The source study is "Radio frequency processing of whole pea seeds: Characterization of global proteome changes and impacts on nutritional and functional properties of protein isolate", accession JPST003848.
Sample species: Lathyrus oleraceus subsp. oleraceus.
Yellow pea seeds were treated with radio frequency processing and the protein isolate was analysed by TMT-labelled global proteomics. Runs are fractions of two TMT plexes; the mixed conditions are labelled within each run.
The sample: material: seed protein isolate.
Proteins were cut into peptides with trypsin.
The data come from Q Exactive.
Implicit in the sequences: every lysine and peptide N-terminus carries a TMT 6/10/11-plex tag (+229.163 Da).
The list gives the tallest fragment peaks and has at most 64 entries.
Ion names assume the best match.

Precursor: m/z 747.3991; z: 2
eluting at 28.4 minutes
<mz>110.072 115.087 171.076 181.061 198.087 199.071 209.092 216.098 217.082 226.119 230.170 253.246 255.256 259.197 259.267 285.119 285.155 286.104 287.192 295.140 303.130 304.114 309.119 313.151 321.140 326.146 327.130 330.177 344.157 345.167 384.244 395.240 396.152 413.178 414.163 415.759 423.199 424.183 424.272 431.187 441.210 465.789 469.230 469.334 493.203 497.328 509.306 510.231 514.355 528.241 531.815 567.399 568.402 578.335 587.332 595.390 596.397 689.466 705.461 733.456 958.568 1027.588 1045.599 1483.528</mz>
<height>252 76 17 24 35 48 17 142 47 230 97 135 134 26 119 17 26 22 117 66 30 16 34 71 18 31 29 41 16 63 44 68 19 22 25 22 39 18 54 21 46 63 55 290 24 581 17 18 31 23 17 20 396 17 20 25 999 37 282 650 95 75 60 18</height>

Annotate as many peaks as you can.
321.140 [y3 +SQS] | 287.192 [b1 +G] | 384.244 [b2 +P] | 497.328 [b3 +L] | 596.397 [b4 +V] | 733.456 [b5 +H] | 415.759 [b6^2 +P] | 958.568 [b7 +Q] | 1045.599 [b8 +S] | 587.332 [b9^2 +Q] | 216.098 [y2-18] | 217.082 [y2-17] | 303.130 [y3-18] | 304.114 [y3-17] | 431.187 [y4-18] | 1027.588 [b8-18] | 259.197 [a1] | 469.334 [a3] | 568.402 [a4] | 705.461 [a5] | 226.119 [internal PQ] | 295.140 [internal PQS-18] | 313.151 [internal PQS] | 326.146 [internal QSQ-18] | 344.157 [internal QSQ] | 441.210 [internal PQSQ] | 528.241 [internal PQSQS] | 110.072 [H immonium] | 230.170 [intact tag]

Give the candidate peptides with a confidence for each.
* GPLVHPQSQSQS, 0.99

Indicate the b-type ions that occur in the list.
b1, b2, b3, b4, b5, b6, b7, b8 and b9.